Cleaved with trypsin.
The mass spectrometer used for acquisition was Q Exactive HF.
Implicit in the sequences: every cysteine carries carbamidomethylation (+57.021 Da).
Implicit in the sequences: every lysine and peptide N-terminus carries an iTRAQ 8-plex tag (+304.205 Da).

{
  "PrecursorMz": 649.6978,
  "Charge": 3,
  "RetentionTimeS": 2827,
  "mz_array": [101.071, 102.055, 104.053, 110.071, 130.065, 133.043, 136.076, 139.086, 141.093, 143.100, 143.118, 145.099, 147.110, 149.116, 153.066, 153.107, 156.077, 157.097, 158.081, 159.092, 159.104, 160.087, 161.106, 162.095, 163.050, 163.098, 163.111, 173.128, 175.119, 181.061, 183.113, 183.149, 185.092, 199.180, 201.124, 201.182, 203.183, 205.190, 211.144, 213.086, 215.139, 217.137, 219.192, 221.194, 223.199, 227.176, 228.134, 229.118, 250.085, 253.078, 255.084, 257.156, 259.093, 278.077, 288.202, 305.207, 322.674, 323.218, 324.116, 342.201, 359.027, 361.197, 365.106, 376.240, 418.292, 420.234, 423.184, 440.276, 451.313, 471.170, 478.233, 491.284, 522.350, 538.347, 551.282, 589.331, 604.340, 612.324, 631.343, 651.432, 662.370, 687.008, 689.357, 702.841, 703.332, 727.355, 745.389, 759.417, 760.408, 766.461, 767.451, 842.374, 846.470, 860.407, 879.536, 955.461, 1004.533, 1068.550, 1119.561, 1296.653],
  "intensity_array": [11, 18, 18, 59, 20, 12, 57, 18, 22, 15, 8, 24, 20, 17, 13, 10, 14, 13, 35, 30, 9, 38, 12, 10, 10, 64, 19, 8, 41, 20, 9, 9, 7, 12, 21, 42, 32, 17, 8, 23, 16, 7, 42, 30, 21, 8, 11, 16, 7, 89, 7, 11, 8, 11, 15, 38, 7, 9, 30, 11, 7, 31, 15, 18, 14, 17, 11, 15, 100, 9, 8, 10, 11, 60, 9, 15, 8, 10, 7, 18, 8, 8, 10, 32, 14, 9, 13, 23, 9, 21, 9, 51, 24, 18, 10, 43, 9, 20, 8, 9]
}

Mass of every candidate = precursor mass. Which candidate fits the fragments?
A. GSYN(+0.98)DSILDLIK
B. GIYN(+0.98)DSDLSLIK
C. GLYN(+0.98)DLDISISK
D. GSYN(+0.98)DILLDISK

GSYN(+0.98)DILLDISK, labeled D. The number of matched b and y ions is 4 for A, 2 for B, 4 for C and 12 for D.

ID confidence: 99%
Fragment ions: {"451.313": "y1 +K", "538.347": "y2 +S", "651.432": "y3 +I", "766.461": "y4 +D", "879.536": "y5 +L", "440.276": "y5^2", "612.324": "b3 +GSY", "727.355": "b4 +N(+0.98)", "842.374": "b5 +D", "955.461": "b6 +I", "1068.550": "b7 +L", "1296.653": "b9 +LD", "342.201": "internal-DIL", "136.076": "imm(Y)"}